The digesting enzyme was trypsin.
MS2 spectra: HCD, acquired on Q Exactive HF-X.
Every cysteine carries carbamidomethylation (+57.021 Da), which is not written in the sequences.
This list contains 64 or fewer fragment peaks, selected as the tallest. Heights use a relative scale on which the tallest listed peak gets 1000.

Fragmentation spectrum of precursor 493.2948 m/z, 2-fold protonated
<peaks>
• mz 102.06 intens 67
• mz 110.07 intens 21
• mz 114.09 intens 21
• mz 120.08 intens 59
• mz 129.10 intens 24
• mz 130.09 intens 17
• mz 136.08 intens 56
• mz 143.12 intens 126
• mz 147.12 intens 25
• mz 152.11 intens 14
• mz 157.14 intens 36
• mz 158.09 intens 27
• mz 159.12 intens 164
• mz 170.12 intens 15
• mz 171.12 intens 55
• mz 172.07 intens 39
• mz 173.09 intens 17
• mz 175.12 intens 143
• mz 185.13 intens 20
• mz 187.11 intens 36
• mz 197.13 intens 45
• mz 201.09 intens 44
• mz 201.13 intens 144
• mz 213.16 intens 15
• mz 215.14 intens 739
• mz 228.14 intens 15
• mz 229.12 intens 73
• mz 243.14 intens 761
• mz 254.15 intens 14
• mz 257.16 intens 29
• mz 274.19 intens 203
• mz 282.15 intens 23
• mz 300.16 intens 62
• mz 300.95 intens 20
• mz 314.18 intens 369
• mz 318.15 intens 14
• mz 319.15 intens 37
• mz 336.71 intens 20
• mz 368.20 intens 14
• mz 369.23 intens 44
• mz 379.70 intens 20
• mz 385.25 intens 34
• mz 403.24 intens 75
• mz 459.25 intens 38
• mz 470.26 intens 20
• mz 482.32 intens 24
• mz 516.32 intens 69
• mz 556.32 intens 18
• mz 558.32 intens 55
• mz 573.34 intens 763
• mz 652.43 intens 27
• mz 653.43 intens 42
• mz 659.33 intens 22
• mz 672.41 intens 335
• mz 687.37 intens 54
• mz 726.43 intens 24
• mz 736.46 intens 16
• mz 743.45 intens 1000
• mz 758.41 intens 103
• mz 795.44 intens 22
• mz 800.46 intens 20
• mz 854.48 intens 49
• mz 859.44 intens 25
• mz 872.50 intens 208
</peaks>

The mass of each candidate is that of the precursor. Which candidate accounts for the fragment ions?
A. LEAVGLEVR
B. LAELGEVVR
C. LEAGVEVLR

Selected: A, LEAVGLEVR. The counts of b and y ions that match are 12 for A, 7 for B and 9 for C.

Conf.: 99%
Identified fragments: E immonium (102.06), AV-CO internal (143.12), y1-NH3 (158.09), AV internal (171.12), EA-CO internal (173.09), y1 (175.12), EA internal (201.09), a2 (215.14), AVG internal (228.14), b2 (243.14), y2-NH3 (257.16), y2 (274.19), b3 (314.18), y6^2 (336.71), y3 (403.24), b5 (470.26), y4 (516.32), y5-NH3 (556.32), y5 (573.34), y6 (672.41), y7-NH3 (726.43), y7 (743.45), y8-H2O (854.48), y8 (872.50)
Likely co-fragmented peptide: DLAEVFHR (2+), giving b2 (229.12), b3 (300.16), y3 (459.25), y4 (558.32), y5 (687.37), y6 (758.41)